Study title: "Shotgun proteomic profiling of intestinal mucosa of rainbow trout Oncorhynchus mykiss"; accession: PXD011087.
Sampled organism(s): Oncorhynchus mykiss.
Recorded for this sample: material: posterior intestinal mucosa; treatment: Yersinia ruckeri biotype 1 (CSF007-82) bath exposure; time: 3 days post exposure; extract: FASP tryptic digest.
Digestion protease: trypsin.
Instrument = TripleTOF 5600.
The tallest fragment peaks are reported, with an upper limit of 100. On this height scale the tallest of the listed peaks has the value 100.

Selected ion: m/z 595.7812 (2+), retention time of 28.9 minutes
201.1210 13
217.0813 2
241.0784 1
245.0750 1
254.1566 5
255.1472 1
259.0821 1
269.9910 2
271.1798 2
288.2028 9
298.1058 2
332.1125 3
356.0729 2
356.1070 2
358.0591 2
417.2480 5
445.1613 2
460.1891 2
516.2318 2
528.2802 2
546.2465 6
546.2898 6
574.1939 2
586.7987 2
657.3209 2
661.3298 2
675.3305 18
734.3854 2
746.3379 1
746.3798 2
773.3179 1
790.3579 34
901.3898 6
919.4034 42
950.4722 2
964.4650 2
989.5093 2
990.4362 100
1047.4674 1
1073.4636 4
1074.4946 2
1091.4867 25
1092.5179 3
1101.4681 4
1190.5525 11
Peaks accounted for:
990.44,y8
919.40,y7
790.36,y6
1091.49,y9
675.33,y5
201.12,b2
1190.55,precursor
288.20,y2
901.39,y7-H2O
546.25,y9 2+
546.29,y4
417.25,y3
1073.46,y9-H2O
528.28,y4-H2O
657.32,y5-H2O
516.23,b5
217.08,internal-ED-CO
271.18,y2-NH3
245.08,internal-ED
Peptide call: VTAEDEEELR
Estimated probability: 0.99
Could also be: n/a
Modifications: none
Formula: C48H79N13O22
Theoretical neutral mass: 1189.5463 Da
Precursor error: +1.3 ppm
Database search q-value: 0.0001
Precursor neutral mass: 1189.548 Da
Residues whose order the peaks leave open: L9-R10